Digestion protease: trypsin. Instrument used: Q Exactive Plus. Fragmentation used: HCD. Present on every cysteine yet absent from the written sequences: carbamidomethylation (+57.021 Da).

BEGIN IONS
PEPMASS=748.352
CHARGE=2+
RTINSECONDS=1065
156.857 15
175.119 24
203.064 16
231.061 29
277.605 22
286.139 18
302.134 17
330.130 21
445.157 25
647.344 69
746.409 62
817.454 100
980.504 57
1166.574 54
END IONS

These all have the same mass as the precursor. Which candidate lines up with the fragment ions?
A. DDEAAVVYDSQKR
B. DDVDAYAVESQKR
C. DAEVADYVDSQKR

B
Matched ions (b and y): 2 for A, 9 for B and 1 for C.

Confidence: 99%
Peak identities:
175.119: y1
647.344: y5
746.409: y6
817.454: y7
980.504: y8
1166.574: y10
231.061: b2
330.130: b3
445.157: b4
203.064: a2
302.134: a3
286.139: int. VDA